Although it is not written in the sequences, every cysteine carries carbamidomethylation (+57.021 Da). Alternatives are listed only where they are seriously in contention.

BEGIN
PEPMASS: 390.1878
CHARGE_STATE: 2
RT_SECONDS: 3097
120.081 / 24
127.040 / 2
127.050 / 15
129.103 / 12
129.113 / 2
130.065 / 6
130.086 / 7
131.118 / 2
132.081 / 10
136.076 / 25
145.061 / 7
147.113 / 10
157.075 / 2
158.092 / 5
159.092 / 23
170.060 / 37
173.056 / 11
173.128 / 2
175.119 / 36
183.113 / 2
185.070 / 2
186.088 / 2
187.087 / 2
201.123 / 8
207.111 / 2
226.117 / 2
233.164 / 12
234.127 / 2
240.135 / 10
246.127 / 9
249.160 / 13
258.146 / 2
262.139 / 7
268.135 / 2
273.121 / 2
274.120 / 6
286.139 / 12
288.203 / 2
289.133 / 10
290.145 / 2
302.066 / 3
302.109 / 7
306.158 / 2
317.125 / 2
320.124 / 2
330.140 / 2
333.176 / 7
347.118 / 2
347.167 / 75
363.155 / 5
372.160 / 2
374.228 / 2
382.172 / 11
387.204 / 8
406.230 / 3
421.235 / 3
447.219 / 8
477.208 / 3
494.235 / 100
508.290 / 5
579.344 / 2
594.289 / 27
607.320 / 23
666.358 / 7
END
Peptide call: GDLFGDR
Probability: 0.99
Other candidates: none in contention
PTMs: none
Formula: C33H50N10O12
Calculated mass: 778.3610 Da
Error: +0.1 ppm
Explained intensity: 47%
Backbone bonds with an ion: 5 of 6
Observed mass: 778.361 Da
Residues whose order the peaks leave open: G1-D2
Matched peaks: imm. F at 120.081, imm. R at 129.113, a2 at 145.061, y1-NH3 at 158.092, b2 at 173.056, y1 at 175.119, a3 at 258.146, y2-NH3 at 273.121, b3 at 286.139, y2 at 290.145, internal FGD at 320.124, y3-NH3 at 330.140, y3 at 347.167, y4-NH3 at 477.208, y4 at 494.235, y5 at 607.320

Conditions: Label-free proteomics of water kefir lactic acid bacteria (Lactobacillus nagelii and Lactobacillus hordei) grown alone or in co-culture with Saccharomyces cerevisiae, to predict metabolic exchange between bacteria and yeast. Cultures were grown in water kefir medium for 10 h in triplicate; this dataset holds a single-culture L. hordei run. Sample conditions: organism: Liquorilactobacillus hordei; strain: TMW 1.1822; material: whole culture cells; treatment: none (single culture); time: 10 hour; medium: water kefir medium. Digested with trypsin. For these measurements the instrument was Q Exactive HF and fragmentation was done by HCD.